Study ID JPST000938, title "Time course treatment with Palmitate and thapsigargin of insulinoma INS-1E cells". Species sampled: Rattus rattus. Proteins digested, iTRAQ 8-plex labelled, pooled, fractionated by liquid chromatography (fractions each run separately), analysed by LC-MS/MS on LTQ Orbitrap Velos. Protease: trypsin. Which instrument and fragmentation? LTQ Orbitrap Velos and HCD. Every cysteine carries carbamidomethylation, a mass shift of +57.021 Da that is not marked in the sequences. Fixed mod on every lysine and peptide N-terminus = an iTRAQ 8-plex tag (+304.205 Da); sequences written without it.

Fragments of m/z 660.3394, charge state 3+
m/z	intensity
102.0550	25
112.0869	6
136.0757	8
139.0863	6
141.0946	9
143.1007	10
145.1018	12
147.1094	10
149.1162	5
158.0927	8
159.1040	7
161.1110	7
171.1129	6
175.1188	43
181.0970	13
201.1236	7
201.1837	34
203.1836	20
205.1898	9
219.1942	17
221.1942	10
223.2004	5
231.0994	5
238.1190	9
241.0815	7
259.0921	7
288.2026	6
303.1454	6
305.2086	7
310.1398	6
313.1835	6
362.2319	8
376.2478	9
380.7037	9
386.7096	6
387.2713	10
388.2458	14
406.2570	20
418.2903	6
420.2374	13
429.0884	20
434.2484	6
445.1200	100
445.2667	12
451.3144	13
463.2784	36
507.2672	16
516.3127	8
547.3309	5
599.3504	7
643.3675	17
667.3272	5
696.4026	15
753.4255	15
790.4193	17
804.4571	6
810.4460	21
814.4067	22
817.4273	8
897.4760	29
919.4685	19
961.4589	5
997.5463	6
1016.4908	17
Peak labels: 175.1188 = y1; 288.2026 = y2; 387.2713 = y3; 516.3127 = y4; 380.7037 = y6²⁺; 817.4273 = y7; 961.4589 = y9; 406.2570 = b1; 463.2784 = b2; 790.4193 = b5; 919.4685 = b6; 158.0927 = y1-NH3; 599.3504 = y5-CH4SO; 696.4026 = y6-CH4SO; 753.4255 = y7-CH4SO; 810.4460 = y8-CH4SO; 897.4760 = y9-CH4SO; 445.2667 = b2-H2O; 643.3675 = b4-H2O; 102.0550 = imm. E; 112.0869 = imm. R-NH3; 305.2086 = cleaved tag
Peptide: TGPTEEVSGGPM[Oxidation]EVLR
Assignment confidence: confident
PTMs: oxidation on M12; Elemental formula: C76[13C]7H139N22[15N]O30S; Mass error: -1.0 ppm; Explained intensity: 40%; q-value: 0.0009; Protein match: Family with sequence similarity 83, member H (Fam83h, A0A0G2K8J4); Residues: 1199-1214